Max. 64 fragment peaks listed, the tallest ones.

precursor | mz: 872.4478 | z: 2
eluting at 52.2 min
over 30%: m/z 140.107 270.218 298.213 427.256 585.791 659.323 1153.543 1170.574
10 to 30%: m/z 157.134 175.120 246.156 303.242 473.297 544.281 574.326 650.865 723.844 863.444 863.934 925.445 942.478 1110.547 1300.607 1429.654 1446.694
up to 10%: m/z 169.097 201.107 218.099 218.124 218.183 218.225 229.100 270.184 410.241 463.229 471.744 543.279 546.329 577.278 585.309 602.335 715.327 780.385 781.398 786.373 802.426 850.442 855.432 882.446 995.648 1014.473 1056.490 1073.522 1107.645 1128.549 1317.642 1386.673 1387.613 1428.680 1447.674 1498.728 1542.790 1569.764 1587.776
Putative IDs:
1) K[+56.0262]IEFPMPNEEARAR, 85%
PTMs: propionylation on K1
Calculated monoisotopic mass: 1742.8774 Da
Precursor error: +2.1 ppm
Explained intensity: 75%
Backbone bonds with an ion: 10 of 13
Protein match: 26S proteasome regulatory subunit 6A (PSMC3, P17980)
Organism: Homo sapiens
Measured neutral mass: 1742.881 Da
Residues the ladder does not order: P7-E9, A11-R12
Peak assignments:
175.120	y1 +R
246.156	y2 +A
473.297	y4 +AR
602.335	y5 +E
942.478	y8 +PNE
471.744	y8 2+
1073.522	y9 +M
1170.574	y10 +P
585.791	y10 2+
1317.642	y11 +F
659.323	y11 2+
1446.694	y12 +E
723.844	y12 2+
780.385	y13 2+ +I
298.213	b2 +K[+56.0262]I
427.256	b3 +E
574.326	b4 +F
802.426	b6 +PM
1498.728	b12
1569.764	b13 +A
585.309	y5-NH3
925.445	y8-NH3
463.229	y8-NH3 2+
1056.490	y9-NH3
1153.543	y10-NH3
577.278	y10-NH3 2+
1300.607	y11-NH3
1428.680	y12-H2O
1429.654	y12-NH3
715.327	y12-NH3 2+
882.446	b7-NH3
157.134	a1
270.218	a2
546.329	a4
863.444	p-H2O 2+
863.934	p-NH3 2+
201.107	internal PM-CO
229.100	internal PM

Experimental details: Derived from Homo sapiens. Sample details: strain: U2OS; material: cells (histone gel bands from total extract). Peptides were produced with trypsin as the protease. These are HCD spectra acquired on Q Exactive HF.